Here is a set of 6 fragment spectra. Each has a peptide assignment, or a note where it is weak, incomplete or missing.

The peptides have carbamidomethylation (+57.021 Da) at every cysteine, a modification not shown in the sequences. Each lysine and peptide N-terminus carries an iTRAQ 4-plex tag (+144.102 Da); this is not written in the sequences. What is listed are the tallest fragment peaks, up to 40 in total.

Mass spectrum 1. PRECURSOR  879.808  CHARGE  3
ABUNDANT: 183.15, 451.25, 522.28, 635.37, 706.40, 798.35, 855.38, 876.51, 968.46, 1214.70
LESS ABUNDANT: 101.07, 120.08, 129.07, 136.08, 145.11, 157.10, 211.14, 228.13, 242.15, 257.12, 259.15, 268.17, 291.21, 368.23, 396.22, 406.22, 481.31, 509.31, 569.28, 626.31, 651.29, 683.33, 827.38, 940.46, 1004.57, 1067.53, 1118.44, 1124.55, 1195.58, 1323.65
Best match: NFYGGN(deam)GIVGAQVPLGAGIALACK isolated at M+1
Estimated confidence: fairly high
Other contenders: -
Peak labels:
b7	855.38
b8	968.46
y2	451.25
y5	706.40
y3	522.28
b6	798.35
y11	1214.70
internal PL-CO	183.15
y4	635.37
y7	876.51
y1	291.21
y9	1004.57
b3	569.28
b9	1067.53
internal PLG	268.17
b5	683.33
b2	406.22
immonium Q	101.07
internal AQVP	396.22
a7	827.38
tag ion	145.11
b1	259.15
b10	1124.55
internal GA	129.07
a8	940.46
internal PL	211.14
b12	1323.65
immonium Y	136.08
b4	626.31
b11	1195.58
internal GAQ	257.12
internal PLGAGI	509.31
internal VG	157.10
internal QV	228.13
internal LGA	242.15
immonium F	120.08

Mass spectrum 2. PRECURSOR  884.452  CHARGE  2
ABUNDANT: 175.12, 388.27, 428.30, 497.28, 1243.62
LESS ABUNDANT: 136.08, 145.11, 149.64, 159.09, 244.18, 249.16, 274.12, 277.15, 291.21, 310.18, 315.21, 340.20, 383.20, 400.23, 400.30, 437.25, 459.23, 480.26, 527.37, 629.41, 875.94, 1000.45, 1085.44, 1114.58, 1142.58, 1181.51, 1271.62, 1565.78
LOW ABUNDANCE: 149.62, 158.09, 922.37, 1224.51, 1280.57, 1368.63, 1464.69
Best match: VALVYGQMNEPPGAR plus a sodium ion in place of a proton (+21.982 Da), site not determined
Estimated confidence: fairly high
Other contenders: -
Peak labels:
y5	497.28
a10	1243.62
y1	175.12
b3	428.30
b10	1271.62
tag ion	145.11
b2	315.21
a3	400.30
immonium Y	136.08
b1	244.18
b4	527.37
y5-NH3	480.26
y4-NH3	383.20
precursor-NH3++	875.94
y4	400.23
y11-NH3	1224.51
y1-NH3	158.09

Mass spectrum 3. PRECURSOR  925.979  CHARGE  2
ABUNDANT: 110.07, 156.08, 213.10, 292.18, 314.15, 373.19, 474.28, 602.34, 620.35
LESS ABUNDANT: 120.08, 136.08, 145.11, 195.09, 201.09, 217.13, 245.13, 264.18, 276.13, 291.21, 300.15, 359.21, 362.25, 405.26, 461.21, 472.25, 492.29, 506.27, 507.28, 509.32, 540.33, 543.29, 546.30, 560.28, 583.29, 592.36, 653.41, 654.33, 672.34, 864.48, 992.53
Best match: FLSQPFQVAEVFTGH
Estimated confidence: high
Other contenders: -
Peak labels:
y1	156.08
b4	620.35
internal QPF	373.19
y2	213.10
b3-H2O	474.28
b1	292.18
b4-H2O	602.34
immonium H	110.07
y3	314.15
tag ion	145.11
b2	405.26
b3	492.29
y4	461.21
immonium F	120.08
b7	992.53
internal PFQVAE	672.34
internal PFQV	472.25
y2-H2O	195.09
internal PF-CO	217.13
a1	264.18
b6	864.48
internal PF	245.13
a4	592.36
internal VAE	300.15
internal FQ	276.13
y5	560.28
internal PFQVA	543.29
internal AE	201.09

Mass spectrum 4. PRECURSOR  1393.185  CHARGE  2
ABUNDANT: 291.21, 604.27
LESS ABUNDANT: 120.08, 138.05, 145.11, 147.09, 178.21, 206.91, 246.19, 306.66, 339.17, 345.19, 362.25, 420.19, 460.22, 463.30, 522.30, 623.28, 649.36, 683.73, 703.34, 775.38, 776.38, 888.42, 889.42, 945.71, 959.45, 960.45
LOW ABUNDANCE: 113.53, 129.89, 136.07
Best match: AEGSDVANAVLDGADCIMLSGETAK isolated at M+3
Estimated confidence: fairly high
Other contenders: -
Peak labels:
b5	604.27
y1	291.21
b6	703.34
y2	362.25
y3	463.30
b9 isotope	960.45
y5	649.36
b8 isotope	889.42
b8	888.42
b2	345.19
b9	959.45
tag ion	145.11

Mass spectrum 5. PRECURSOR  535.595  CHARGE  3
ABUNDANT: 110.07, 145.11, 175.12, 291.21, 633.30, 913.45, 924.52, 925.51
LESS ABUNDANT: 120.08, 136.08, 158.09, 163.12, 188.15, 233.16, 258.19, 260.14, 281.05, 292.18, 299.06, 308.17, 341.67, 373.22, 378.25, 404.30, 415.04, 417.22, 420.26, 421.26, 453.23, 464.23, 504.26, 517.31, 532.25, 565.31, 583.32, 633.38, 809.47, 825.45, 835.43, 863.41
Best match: IFIDSDHTDNQR
Estimated confidence: high
Other contenders: -
Peak labels:
immonium H	110.07
tag ion	145.11
y1	175.12
y5	633.30
y3	417.22
y4	532.25
b1	258.19
b6	835.43
b4	633.38
immonium F	120.08
y1-NH3	158.09

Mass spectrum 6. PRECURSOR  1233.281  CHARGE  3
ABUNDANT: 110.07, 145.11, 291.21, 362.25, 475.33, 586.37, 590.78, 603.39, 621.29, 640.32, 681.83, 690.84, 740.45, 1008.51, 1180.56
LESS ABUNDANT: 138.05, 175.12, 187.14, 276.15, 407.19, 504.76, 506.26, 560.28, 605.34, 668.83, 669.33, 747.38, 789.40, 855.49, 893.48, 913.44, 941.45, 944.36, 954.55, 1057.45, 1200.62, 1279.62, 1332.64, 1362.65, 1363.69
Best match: MMVDKDGDVTITNDGATILSMMDVDHQIAK isolated at M+1
Estimated confidence: medium
Other contenders: MMVDKDGDVTITN(deam)DGATILSMMDVDHQIAK - very low
Peak labels for the leading candidate:
b8++	590.78
y5	740.45
y1	291.21
y2	362.25
b10-H2O++	681.83
b8	1180.56
y3	475.33
b4	621.29
b10++	690.84
b6	1008.51
tag ion	145.11
y4-NH3	586.37
b9++	640.32
y4	603.39
immonium H	110.07
b1	276.15
b3	506.26
b6++	504.76
b10-H2O	1362.65
y7	954.55
b5	893.48
b2	407.19
b9	1279.62
b11++	747.38
internal DKDG	560.28
y6	855.49
y9	1200.62

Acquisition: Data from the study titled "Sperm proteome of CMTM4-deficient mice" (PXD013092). The biological source of the sample is Mus musculus. Sample details: material: sperm; itraq mix: Cmtm4 knockout and wild type. The proteins had been digested by trypsin. The spectra were recorded on Q Exactive.